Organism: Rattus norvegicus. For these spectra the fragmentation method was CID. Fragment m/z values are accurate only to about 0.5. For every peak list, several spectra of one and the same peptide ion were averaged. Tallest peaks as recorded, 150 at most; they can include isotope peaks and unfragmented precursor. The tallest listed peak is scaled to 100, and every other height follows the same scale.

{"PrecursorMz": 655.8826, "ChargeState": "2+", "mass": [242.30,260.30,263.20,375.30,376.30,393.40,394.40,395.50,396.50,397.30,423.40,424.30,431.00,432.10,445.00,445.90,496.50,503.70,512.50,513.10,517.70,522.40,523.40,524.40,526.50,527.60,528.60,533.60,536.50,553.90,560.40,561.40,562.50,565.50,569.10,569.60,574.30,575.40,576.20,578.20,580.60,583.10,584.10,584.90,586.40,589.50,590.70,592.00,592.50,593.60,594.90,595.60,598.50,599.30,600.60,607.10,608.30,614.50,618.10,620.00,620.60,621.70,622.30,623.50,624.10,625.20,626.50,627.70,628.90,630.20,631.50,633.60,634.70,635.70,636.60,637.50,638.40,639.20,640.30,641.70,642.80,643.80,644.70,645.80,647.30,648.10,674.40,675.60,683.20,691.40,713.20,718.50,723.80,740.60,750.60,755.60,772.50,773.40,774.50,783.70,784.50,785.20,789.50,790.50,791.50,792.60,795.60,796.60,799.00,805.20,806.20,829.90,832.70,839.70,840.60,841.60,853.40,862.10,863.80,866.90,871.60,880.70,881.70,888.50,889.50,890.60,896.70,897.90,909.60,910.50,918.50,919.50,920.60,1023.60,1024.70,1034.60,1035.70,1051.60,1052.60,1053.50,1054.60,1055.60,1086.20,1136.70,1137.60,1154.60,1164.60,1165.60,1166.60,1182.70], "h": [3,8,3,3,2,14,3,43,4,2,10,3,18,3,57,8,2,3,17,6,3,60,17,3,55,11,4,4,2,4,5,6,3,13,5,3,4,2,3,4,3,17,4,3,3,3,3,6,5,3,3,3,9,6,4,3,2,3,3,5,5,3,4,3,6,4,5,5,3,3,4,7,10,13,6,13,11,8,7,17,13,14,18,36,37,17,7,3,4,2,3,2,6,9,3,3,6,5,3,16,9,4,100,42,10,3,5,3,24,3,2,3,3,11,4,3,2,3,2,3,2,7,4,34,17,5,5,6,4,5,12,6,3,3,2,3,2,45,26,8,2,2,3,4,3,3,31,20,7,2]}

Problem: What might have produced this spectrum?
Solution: RVHPALDVYIK
ID confidence: 99%

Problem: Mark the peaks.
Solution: y2+ 260.30 | y3+ 423.40 | y4+ 522.40 | y5+ 637.50 | y8+ 918.50 | y9+ 1055.60 | b3+ 393.40 | b5+ 561.40 | b6+ 674.40 | b7+ 789.50 | b7++ 395.50 | b8+ 888.50 | b8++ 445.00 | b9+ 1051.60 | b9++ 526.50 | b10+ 1164.60 | b10++ 583.10 | b3-H2O+ 375.30 | b7-NH3+ 772.50 | b9-NH3+ 1034.60 | precursor-H2O++ 647.30 | b3+ M+1 394.40 | y3+ M+1 424.30 | y4+ M+1 523.40 | b5+ M+1 562.50 | b6+ M+1 675.60 | b7+ M+1 790.50 | b8+ M+1 889.50 | y8+ M+1 919.50 | b9-NH3+ M+1 1035.70 | b9+ M+1 1052.60 | b10+ M+1 1165.60

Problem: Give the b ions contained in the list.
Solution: b3, b5, b6, b7, b8, b9 and b10.

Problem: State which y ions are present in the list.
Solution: y2, y3, y4, y5, y8 and y9.

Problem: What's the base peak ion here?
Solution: The ion observed at m/z 789.50 is b7+. It represents the first 7 residues (RVHPALD), charge 1+.